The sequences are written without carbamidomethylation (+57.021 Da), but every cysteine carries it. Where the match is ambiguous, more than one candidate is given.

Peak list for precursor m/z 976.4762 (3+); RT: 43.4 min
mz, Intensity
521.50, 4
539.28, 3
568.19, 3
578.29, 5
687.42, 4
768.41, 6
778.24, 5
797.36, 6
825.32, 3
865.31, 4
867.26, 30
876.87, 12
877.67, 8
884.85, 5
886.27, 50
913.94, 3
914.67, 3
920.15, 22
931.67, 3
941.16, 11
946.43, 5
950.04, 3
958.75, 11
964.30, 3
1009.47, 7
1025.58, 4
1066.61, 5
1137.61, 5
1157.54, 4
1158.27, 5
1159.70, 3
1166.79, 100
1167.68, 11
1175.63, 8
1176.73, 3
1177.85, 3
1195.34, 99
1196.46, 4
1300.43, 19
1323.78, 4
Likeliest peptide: GLTGPIGPP(ox)GP(ox)AGAP(ox)GDKGEAGP(ox)SGPP(ox)GPTGAR (prob. 0.15); or GLTGPIGP(ox)P(ox)GPAGAP(ox)GDKGEAGP(ox)SGPP(ox)GPTGAR (prob. 0.15)
Too few site-determining ions to place the modification firmly.
Precursor neutral mass: 2926.407 Da
Fragment ions (top candidate):
768.41  y8+
825.32  y9+
1025.58  y11+
876.87  y19++
941.16  y21++
1166.79  y26++
1195.34  y27++
1300.43  y29++
867.26  y29+++
886.27  y30+++
920.15  y31+++
539.28  b6+
1175.63  b14+
578.29  b7-H2O+
1176.73  b14+ 13C

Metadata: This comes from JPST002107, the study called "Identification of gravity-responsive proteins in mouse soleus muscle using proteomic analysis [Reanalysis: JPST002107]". The sample was obtained from Mus musculus. Recorded for this sample: strain: C57BL/6J; material: soleus muscle; treatment: hypergravity. The proteins were cleaved with trypsin. Instrument for these spectra: LTQ Orbitrap Elite. Fragment m/z values are accurate only to about 0.5.